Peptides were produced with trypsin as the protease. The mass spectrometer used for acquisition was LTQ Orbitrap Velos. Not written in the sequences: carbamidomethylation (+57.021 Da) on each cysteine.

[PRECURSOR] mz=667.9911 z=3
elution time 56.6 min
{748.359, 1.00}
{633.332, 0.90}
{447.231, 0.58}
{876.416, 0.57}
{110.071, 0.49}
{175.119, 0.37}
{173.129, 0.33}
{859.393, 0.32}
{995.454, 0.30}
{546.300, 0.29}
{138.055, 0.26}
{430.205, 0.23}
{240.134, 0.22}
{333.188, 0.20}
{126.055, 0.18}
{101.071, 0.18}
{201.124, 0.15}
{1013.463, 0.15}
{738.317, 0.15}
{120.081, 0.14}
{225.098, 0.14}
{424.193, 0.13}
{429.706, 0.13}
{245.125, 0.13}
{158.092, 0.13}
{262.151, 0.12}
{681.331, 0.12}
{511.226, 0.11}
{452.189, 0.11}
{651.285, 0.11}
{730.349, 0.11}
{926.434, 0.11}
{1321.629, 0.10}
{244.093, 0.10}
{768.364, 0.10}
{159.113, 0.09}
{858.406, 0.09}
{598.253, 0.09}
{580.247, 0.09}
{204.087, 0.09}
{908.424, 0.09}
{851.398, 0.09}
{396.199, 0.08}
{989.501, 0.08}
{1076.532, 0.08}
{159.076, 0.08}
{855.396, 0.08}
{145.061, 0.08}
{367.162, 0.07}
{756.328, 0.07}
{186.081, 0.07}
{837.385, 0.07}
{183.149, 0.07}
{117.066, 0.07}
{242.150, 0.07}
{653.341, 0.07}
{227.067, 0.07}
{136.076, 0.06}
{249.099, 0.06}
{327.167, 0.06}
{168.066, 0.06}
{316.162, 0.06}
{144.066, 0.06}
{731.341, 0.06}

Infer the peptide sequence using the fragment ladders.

The precursor ion (m/z 667.9911, charge 3+) has a neutral mass of 2000.951 Da.

From a start of water plus a proton (19.018), the y ions read from the C-terminal end:
y1 175.119: +156.101 = R
y2 262.151: +87.032 = S
y3 333.188: +71.037 = A
y4 447.231: +114.043 = N
y5 546.300: +99.069 = V
y6 633.332: +87.032 = S
y7 748.359: +115.027 = D
y8 876.416: +128.057 = Q
y9 989.501: +113.085 = L/I
y10 1076.532: +87.031 = S
y? 1321.629: +245.097 = a gap consistent with M + N
From the final y ion to the full peptide (MH+): 680.33 = residues left unassigned

b series | from N-terminus | start H+ (1.007):
b2 145.061: +144.054 = a gap consistent with G + S
b? 681.331: +536.270 = residues left unassigned
b? 768.364: +87.033 = S
b? 855.396: +87.032 = S
b? 926.434: +71.038 = A
b? 1013.463: +87.029 = S

So far the sequence reads <144.054><536.270>SSASLQDSVNASR, with masses in place of the unread parts. I and L are not distinguished.

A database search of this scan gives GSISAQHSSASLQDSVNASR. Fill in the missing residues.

144.054: GS, 144.053 by calculation
536.270: ISAQH, 536.271 by calculation
Calculated mass 2000.951 Da; observed 2000.951 Da.

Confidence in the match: 0.99
Peak labels: {"y1": 175.119, "y2": 262.151, "y3": 333.188, "y4": 447.231, "y5": 546.300, "y6": 633.332, "y7": 748.359, "y8": 876.416, "y9": 989.501, "y10": 1076.532, "y13": 1321.629, "b2": 145.061, "b7": 681.331, "b8": 768.364, "b9": 855.396, "b10": 926.434, "b11": 1013.463, "y1-17": 158.092, "y2-17": 245.125, "y3-17": 316.162, "y4-17": 430.205, "y7-18": 730.349, "y8-18": 858.406, "y8-17": 859.393, "y8-18^2+": 429.706, "b3-18": 240.134, "b4-18": 327.167, "b9-18": 837.385, "b10-18": 908.424, "b11-18": 995.454, "a2": 117.066, "a7": 653.341, "internal-SA": 159.076, "internal-SI-28": 173.129, "internal-SI": 201.124, "internal-HS": 225.098, "internal-LQ": 242.150, "internal-QD": 244.093, "internal-SAQH": 424.193, "Imm-Q": 101.071, "Imm-H": 110.071}